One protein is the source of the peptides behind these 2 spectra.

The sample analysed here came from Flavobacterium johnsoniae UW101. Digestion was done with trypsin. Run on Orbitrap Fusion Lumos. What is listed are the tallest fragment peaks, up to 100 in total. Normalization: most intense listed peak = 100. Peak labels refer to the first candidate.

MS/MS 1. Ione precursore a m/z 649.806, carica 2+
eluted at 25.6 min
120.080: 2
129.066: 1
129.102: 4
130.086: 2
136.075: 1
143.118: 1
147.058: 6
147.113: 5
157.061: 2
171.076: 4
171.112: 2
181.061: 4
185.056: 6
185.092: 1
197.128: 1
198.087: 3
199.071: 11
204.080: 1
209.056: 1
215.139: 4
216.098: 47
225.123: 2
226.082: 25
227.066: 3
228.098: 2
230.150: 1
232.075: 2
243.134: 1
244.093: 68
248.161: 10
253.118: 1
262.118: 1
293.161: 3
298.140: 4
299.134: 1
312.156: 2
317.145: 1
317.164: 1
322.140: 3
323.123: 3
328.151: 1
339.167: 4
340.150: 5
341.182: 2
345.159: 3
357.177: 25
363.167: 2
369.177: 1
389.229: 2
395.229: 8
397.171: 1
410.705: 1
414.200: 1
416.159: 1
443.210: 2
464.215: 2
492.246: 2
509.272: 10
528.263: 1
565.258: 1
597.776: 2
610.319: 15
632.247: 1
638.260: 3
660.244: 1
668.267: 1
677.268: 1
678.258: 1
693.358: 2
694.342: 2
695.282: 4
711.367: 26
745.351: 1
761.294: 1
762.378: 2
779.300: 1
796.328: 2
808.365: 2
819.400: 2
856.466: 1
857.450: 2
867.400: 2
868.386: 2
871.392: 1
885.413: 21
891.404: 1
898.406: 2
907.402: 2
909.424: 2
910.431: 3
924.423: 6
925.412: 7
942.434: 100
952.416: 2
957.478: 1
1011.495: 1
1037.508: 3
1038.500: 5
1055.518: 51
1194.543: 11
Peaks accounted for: 147.113: y1 +K, 248.161: y2 +T, 395.229: y3 +F, 509.272: y4 +N, 610.319: y5 +T, 711.367: y6 +T, 885.413: y7 +C[Propionamide], 443.210: y7²⁺, 942.434: y8 +G, 1055.518: y9 +L, 528.263: y9²⁺, 244.093: b2 +NE, 357.177: b3 +L, 414.200: b4 +G, 129.102: y1-H2O, 130.086: y1-NH3, 230.150: y2-H2O, 492.246: y4-NH3, 693.358: y6-H2O, 694.342: y6-NH3, 867.400: y7-H2O, 868.386: y7-NH3, 924.423: y8-H2O, 925.412: y8-NH3, 1037.508: y9-H2O, 1038.500: y9-NH3, 226.082: b2-H2O, 227.066: b2-NH3, 339.167: b3-H2O, 340.150: b3-NH3, 397.171: b4-NH3, 216.098: a2, 143.118: internal LG-CO, 171.112: internal LG, 204.080: internal GC[Propionamide]-CO, 215.139: internal EL-CO, 225.123: internal EL-H2O, 232.075: internal GC[Propionamide], 243.134: internal EL, 262.118: internal NF, 299.134: internal TTN-H2O, 317.145: internal TTN, 345.159: internal LGC[Propionamide], 363.167: internal TNF, 464.215: internal TTNF, 120.080: imm. F
Leading candidate: NELGC[Propionamide]TTNFTK, probability 90%

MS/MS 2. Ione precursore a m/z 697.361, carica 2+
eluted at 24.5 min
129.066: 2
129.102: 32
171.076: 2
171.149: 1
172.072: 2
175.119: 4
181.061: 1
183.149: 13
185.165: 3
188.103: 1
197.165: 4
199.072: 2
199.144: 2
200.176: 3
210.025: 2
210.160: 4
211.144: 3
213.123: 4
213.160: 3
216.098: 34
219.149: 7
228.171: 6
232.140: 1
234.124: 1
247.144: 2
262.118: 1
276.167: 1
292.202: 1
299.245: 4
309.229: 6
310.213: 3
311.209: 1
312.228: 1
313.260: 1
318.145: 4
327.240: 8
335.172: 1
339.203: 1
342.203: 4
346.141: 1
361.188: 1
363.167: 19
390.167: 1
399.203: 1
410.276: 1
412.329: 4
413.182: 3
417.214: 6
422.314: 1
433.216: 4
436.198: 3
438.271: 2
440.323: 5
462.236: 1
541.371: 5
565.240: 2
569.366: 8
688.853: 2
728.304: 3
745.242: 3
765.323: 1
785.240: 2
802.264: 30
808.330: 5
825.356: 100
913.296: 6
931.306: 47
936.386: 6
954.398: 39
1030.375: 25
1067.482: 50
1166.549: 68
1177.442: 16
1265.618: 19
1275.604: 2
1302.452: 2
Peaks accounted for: 175.119: y1 +R, 276.167: y2 +T, 436.198: y3 +C[Carbamidomethyl], 565.240: y4 +E, 728.304: y5 +Y, 825.356: y6 +P, 413.182: y6²⁺, 954.398: y7 +E, 1067.482: y8 +L, 1166.549: y9 +V, 1265.618: y10 +V, 228.171: b2 +KV, 327.240: b3 +V, 440.323: b4 +L, 569.366: b5 +E, 808.330: y6-NH3, 936.386: y7-H2O, 210.160: b2-H2O, 211.144: b2-NH3, 309.229: b3-H2O, 310.213: b3-NH3, 422.314: b4-H2O, 200.176: a2, 299.245: a3, 412.329: a4, 541.371: a5, 688.853: precursor-NH3²⁺, 171.149: internal VV-CO, 185.165: internal VL-CO, 199.144: internal VV, 213.160: internal VL, 312.228: internal VVL, 342.203: internal VLE, 390.167: internal EPY
Leading candidate: KVVLEPYEC[Carbamidomethyl]TR, probability 99%

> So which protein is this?
PKD domain containing protein (Fjoh_0603, A5FMD3).

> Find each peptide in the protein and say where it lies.
KVVLEPYECTR (567-577), NELGCTTNFTK (669-679).

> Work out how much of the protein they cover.
2% of the sequence (22 out of 927 residues).